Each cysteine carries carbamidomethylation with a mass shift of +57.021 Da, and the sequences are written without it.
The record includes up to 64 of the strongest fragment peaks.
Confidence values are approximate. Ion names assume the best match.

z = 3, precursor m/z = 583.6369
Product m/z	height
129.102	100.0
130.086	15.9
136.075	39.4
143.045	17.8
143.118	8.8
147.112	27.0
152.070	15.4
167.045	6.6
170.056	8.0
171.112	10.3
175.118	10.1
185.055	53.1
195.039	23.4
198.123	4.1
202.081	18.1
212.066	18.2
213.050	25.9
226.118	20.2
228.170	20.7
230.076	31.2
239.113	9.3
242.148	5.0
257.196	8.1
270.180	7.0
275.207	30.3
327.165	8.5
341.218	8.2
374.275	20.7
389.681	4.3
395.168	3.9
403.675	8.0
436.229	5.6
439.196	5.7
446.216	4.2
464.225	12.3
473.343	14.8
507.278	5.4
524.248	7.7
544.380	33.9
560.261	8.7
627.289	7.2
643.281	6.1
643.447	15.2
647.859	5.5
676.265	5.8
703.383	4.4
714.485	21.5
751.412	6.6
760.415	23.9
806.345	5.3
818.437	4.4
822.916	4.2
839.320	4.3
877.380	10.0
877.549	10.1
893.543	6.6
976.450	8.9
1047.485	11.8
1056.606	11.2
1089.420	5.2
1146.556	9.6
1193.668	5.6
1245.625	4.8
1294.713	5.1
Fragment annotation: 129.102 is y1-H2O, 130.086 is y1-NH3, 136.075 is immonium Y, 143.118 is internal AV-CO, 147.112 is y1, 171.112 is internal AV, 198.123 is internal PQ-CO, 202.081 is a2, 212.066 is b2-H2O, 213.050 is b2-NH3, 226.118 is internal PQ, 228.170 is internal VK, 230.076 is b2, 242.148 is internal AVA, 257.196 is y2-H2O, 270.180 is internal VAV, 275.207 is y2, 327.165 is internal PQT, 341.218 is internal AVAV, 374.275 is y3, 473.343 is y4, 507.278 is y13^3, 544.380 is y5, 643.281 is internal PQTH(ox)Y, 643.447 is y6, 647.859 is y11^2, 714.485 is y7, 751.412 is y13-H2O^2, 760.415 is y13^2, 806.345 is internal PQTH(ox)YY, 877.549 is y8, 1089.420 is b9-NH3, 1193.668 is y10, 1294.713 is y11
Possible identities: {"DNPQTH(ox)YYAVAVVKK": "very low, 25%"}
Neutral mass: 1747.889 Da

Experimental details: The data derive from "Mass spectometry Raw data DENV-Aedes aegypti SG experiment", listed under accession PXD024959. Species in the dataset: Aedes aegypti and Dengue virus. Protease for the digest: trypsin.